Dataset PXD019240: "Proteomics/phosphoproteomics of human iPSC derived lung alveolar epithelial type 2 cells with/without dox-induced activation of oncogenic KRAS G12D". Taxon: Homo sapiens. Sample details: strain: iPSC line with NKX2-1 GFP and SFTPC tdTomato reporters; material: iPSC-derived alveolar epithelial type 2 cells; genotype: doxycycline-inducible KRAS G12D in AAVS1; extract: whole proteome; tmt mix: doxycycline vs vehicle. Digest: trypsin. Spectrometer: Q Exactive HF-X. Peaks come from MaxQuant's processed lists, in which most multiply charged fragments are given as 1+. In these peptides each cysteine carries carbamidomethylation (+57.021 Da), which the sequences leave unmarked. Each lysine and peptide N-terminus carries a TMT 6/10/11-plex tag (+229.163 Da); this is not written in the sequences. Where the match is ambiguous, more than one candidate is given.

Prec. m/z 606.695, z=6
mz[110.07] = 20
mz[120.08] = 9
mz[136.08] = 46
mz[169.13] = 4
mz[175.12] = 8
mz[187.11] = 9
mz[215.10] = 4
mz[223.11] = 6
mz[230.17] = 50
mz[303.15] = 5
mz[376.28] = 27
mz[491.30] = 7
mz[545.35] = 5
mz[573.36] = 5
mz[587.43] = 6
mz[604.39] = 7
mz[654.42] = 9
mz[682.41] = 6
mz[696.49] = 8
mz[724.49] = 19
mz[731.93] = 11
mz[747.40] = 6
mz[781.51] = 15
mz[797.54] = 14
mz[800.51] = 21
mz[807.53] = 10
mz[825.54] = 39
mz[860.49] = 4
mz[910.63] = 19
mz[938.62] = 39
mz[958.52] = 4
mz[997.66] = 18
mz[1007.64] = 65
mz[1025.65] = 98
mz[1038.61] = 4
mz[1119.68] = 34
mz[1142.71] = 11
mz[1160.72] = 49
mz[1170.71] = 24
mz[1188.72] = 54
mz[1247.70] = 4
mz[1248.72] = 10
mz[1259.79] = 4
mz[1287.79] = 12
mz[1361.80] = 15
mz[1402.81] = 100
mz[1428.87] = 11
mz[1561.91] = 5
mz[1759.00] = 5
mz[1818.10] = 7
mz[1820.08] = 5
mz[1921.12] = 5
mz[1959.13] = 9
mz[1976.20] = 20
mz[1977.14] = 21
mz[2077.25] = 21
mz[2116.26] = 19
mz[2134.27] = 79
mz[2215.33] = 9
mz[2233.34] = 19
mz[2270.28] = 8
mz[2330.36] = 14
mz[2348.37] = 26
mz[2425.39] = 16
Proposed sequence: KHTLSYVDVGTGKVTLEYRPVIDK
Match probability: 0.99
Backbone bonds with an ion: 20 of 23 | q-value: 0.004 | Protein: Succinate dehydrogenase [ubiquinone] flavoprotein subunit, mitochondrial (SDHA, P31040) | Protein positions: 624-647 | Protein's organism: Homo sapiens | Measured neutral mass: 3634.126 Da
Matched peaks:
110.07 → immonium H
136.08 → immonium Y
187.11 → int. VD-28
215.10 → int. VD
230.17 → whole tag
376.28 → y1
491.30 → y2
573.36 → int. GTGK
587.43 → b1
604.39 → y3
696.49 → a2
724.49 → b2
731.93 → y10^2
797.54 → a3
800.51 → y5
807.53 → b3-18
825.54 → b3
910.63 → a4
938.62 → b4
997.66 → a5
1007.64 → b5-18
1025.65 → b5
1119.68 → y7
1160.72 → a6
1170.71 → b6-18
1188.72 → b6
1248.72 → y8
1259.79 → a7
1287.79 → b7
1361.80 → y9
1402.81 → b8
1561.91 → y11
1818.10 → precursor^2
1976.20 → y13
2077.25 → y14
2116.26 → y15-18
2134.27 → y15
2215.33 → y16-18
2233.34 → y16
2330.36 → y17-18
2348.37 → y17